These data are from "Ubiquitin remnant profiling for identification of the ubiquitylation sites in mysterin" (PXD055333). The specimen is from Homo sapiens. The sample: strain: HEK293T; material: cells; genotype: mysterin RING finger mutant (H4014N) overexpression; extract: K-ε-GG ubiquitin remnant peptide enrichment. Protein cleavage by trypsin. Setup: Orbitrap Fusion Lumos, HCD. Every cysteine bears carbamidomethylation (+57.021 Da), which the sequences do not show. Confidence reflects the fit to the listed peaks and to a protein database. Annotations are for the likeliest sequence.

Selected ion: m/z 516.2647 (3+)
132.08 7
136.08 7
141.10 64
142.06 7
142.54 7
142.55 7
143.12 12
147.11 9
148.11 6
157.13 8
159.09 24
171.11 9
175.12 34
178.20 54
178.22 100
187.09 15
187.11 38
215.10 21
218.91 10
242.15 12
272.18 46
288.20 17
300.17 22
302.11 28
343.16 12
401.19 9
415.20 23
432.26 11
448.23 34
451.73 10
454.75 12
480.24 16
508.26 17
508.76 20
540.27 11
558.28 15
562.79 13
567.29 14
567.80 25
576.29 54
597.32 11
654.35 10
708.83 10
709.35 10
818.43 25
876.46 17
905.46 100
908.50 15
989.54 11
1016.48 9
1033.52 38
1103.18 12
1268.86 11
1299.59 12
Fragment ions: y6 (905.46); y4 (576.29); a2 (272.18); y7 (1033.52); int(DV-CO) (187.11); y1 (175.12); y3 (448.23); int(WD) (302.11); y5 (818.43); W immonium (159.09); b3 (415.20); b2 (300.17); int(DV) (215.10); y7-NH3^2 (508.76); y7-H2O^2 (508.26); y2 (288.20); y8-NH3^2 (558.28); int(DVQ) (343.16); y10-NH3^2 (708.83); y7-NH3 (1016.48)
Match: LWDVQSK(gg)QCIR, 0.99
Modified residues: a diglycine remnant of ubiquitin on K7
Precursor mass error: +0.0 ppm
Protein: WD repeat-containing protein 18 (WDR18, Q9BV38)
Protein positions: 295-305
Organism: Homo sapiens
Order taken from the database: L1-W2